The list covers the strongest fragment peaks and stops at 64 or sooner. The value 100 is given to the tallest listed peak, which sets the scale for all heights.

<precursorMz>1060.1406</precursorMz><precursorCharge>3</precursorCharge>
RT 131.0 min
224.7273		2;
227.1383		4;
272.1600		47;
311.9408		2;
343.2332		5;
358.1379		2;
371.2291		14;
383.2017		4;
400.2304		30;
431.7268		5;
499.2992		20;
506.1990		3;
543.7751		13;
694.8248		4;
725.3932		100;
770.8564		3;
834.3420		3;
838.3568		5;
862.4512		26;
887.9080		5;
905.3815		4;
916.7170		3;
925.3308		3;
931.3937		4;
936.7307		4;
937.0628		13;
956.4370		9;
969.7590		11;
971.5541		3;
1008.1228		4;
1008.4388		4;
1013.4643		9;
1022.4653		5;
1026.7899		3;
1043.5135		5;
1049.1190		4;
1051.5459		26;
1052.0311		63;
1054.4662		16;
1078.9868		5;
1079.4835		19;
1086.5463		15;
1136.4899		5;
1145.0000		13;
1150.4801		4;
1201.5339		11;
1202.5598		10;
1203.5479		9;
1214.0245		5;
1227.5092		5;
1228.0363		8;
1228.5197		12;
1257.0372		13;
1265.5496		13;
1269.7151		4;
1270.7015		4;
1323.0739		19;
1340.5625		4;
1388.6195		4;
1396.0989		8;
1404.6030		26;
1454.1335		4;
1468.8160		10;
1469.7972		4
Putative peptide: TGLVYDQNMMNHC[Carbamidomethyl]NLWDSHHPEVPQR
P(correct): 0.99
PTMs: carbamidomethylation on C13
Calculated monoisotopic mass: 3177.3967 Da
Error: +1.0 ppm
Share of listed intensity explained: 61%
Bond coverage: 14 of 25
From protein: Protein deacetylase HDAC6 (HDAC6, Q9UBN7)
Position in protein: 481-506
Residues the ladder does not order: T1-L3, N8-M9, C13-D17, S18-H19, P21-E22, P24-R26
Peak assignments: 272.1600 (b3), 343.2332 (a4), 358.1379 (int(DQN)), 371.2291 (b4), 383.2017 (y3-NH3), 400.2304 (y3), 431.7268 (y7++), 499.2992 (y4), 543.7751 (y9++), 725.3932 (y6), 862.4512 (y7), 887.9080 (y14++), 956.4370 (y15++), 969.7590 (y23+++), 1013.4643 (y16++), 1022.4653 (b9), 1054.4662 (parent-NH3+++), 1078.9868 (y17++), 1086.5463 (y9), 1150.4801 (b19-NH3++), 1201.5339 (y19++), 1227.5092 (b20++), 1257.0372 (y20-NH3++), 1265.5496 (y20++), 1323.0739 (y21++), 1340.5625 (b22++), 1404.6030 (b12), 1454.1335 (y23++)

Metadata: The analysed material came from Homo sapiens. Experimental condition: material: peripheral blood mononuclear cell nuclear extract; treatment: none (nuclear proteome); extract: nuclear extract, FASP digest; method: label-free, SAX fractionation; fraction: SAX pH 5. The protein sample was treated with trypsin for digestion. Fragmentation type: HCD.